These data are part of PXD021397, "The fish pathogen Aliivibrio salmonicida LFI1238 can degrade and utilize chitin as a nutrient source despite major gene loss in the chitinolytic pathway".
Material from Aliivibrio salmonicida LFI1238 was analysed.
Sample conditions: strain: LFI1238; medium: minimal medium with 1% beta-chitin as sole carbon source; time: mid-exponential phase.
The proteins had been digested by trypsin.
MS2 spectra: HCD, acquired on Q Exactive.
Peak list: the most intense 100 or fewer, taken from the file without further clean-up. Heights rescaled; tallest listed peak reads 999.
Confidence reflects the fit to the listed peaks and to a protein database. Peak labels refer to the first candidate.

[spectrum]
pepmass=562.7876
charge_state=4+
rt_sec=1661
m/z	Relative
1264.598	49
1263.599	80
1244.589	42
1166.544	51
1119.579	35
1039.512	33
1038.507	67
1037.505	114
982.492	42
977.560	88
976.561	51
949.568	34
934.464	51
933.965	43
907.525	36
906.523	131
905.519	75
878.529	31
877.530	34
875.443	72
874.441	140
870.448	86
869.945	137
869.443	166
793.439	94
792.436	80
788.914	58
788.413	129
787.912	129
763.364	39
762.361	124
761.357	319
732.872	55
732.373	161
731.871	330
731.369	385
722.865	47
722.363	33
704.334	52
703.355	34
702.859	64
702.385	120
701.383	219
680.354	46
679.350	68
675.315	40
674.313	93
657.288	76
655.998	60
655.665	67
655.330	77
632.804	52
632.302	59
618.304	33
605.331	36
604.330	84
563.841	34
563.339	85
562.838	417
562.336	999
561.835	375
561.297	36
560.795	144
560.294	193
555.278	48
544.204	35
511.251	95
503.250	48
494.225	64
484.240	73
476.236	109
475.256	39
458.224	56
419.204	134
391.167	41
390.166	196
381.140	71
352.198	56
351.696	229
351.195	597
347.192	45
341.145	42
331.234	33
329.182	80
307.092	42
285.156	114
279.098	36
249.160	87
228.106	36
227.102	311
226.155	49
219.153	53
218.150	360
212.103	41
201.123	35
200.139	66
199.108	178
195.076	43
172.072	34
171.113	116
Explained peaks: 218.15 y2, 347.19 y3, 476.24 y4, 604.33 y5, 701.38 y6, 351.20 y6^2+, 1119.58 y9, 560.29 y9^2+, 702.86 y12^2+, 731.37 y13^2+, 787.91 y14^2+, 869.44 y15^2+, 933.97 y16^2+, 982.49 y17^2+, 655.33 y17^3+, 171.11 b2, 285.16 b3, 511.25 b5, 674.31 b6, 200.14 y2-18, 201.12 y2-17, 329.18 y3-18, 458.22 y4-18, 722.36 y13-18^2+, 494.23 b5-17, 657.29 b6-17, 172.07 GN internal, 199.11 PE-28 internal, 212.10 NP internal, 226.16 PK internal, 227.10 PE internal, 341.15 NPE internal, 390.17 PEY internal, 419.20 DFR internal, 484.24 PKEE internal, 503.25 PEYI internal, 555.28 PKEEA internal, 219.15 y2 isotope, 228.11 PE internal isotope, 351.70 y6^2+ isotope, 352.20 y6^2+ 2nd isotope, 391.17 PEY internal isotope, 560.80 y9^2+ isotope, 561.30 y9^2+ 2nd isotope, 605.33 y5 isotope, 655.67 y17^3+ isotope, 656.00 y17^3+ 2nd isotope, 675.32 b6 isotope, 702.39 y6 isotope, 703.36 y12^2+ isotope, 722.87 y13-18^2+ isotope, 731.87 y13^2+ isotope, 732.37 y13^2+ 2nd isotope, 732.87 y13^2+ 3rd isotope, 788.41 y14^2+ isotope, 788.91 y14^2+ 2nd isotope, 869.95 y15^2+ isotope, 870.45 y15^2+ 2nd isotope, 934.46 y16^2+ isotope
Assignment: IGNPEYIGGIDFRDPKEEAK
Confidence in the match: very strong
Mods: none; Formula: C100H154N26O33; Monoisotopic mass: 2247.1172 Da; Mass error: +1.8 ppm; Matched intensity: 60%; Source protein: 5'-nucleotidase (nutA, B6EHI5); Protein positions: 182-201; Protein's organism: Aliivibrio salmonicida; Order not fixed by the main ion series: I1-G2, G9-D11, F12-D14, A19-K20